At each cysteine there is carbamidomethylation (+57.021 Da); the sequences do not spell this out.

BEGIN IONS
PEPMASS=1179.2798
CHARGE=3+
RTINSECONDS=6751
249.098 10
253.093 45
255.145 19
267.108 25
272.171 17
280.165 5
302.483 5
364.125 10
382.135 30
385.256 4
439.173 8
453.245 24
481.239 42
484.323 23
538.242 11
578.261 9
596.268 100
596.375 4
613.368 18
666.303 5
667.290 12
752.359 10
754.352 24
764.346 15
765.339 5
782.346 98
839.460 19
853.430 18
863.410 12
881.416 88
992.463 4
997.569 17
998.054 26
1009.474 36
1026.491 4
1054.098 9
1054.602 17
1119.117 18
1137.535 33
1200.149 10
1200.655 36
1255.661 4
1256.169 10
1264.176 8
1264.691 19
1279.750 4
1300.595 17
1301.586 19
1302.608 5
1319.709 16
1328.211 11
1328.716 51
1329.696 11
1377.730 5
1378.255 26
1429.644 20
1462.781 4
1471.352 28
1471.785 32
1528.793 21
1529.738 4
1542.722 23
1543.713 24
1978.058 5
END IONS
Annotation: 272.171 is y2 +PR, 385.256 is y3 +L, 484.323 is y4 +V, 613.368 is y5 +E, 839.460 is y7 +PE, 997.569 is y18^2+, 1054.098 is y19^2+ +L, 1200.149 is y21^2+ +YE, 1264.176 is y22^2+ +Q, 1328.211 is y23^2+ +Q, 1377.730 is y24^2+ +V, 481.239 is b4, 596.268 is b5 +D, 782.346 is b6 +W, 881.416 is b7 +V, 1009.474 is b8 +Q, 1137.535 is b9 +Q, 1300.595 is b10 +Y, 1429.644 is b11 +E, 1542.722 is b12 +L, 255.145 is y2-17, 1255.661 is y22-17^2+, 1319.709 is y23-17^2+, 578.261 is b5-18, 764.346 is b6-18, 863.410 is b7-18, 453.245 is a4, 754.352 is a6, 249.098 is int EH-18, 253.093 is int HD, 267.108 is int EH, 364.125 is int EHD-18, 382.135 is int EHD, 439.173 is int HDW, 538.242 is int HDWV, 1054.602 is y19^2+ isotope, 1256.169 is y22-17^2+ isotope, 1543.713 is b12 isotope
Likeliest peptide: TLEHDWVQQYELPVTFAAEAIVRPEEVLPR (prob. 0.90)
Modifications: none; Formula: C162H247N41O48; Monoisotopic mass: 3534.8147 Da; Precursor error: +0.8 ppm; Share of listed intensity explained: 71%; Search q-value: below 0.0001; Residues the ladder does not order: T1-H4, P13-R23, P24-E25, P29-R30

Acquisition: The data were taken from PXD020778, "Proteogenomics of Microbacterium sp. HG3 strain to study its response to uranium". The biological material was derived from Microbacterium sp. The protein sample was treated with trypsin for digestion. The instrument in this experiment was Q Exactive HF.